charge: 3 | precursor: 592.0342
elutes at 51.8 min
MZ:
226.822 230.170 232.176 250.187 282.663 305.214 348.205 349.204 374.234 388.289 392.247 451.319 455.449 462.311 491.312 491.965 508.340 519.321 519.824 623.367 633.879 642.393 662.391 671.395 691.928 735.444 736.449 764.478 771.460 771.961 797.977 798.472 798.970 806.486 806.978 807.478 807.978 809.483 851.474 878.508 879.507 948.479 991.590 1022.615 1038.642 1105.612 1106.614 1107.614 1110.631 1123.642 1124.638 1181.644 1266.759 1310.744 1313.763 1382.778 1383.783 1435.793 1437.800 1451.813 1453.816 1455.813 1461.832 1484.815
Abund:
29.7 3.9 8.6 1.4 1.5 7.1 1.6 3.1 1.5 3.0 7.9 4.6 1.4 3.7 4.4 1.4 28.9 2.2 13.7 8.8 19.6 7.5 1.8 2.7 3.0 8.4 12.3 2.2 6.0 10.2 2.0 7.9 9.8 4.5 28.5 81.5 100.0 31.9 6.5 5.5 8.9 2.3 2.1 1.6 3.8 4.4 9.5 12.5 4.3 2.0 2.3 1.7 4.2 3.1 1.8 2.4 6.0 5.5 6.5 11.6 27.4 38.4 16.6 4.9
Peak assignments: y1+ +K(tmtpro) 451.32 | y2+ +G 508.34 | y3+ +D 623.37 | y4+ +L 736.45 | y5+ +D 851.47 | y6++ +K(tmtpro) 642.39 | y7++ +V 691.93 | b1+ +(tmtpro)-S 392.25 | b2+ +V 491.31 | b3++ +K(tmtpro) 462.31 | b4+ +D 1038.64 | b4++ 519.82 | b6+ +LD 1266.76 | b6++ 633.88 | b7++ +G 662.39 | intact tag 305.21
Top hit: (tmtpro)-SVK(tmtpro)DLDGK(tmtpro)
Certainty: firm
Mods: a TMTpro tag on the N-terminus, a TMTpro tag on K3 and a TMTpro tag on K8
Chemical formula: C60[13C]21H139N13[15N]6O23
Precursor mass error: -0.6 ppm
Share of listed intensity explained: 20%
Cleavages seen: 7 of 7
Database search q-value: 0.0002
Stretches of unproven order: none

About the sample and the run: Digestion protease: trypsin. Instrument for these spectra: Orbitrap Fusion Lumos.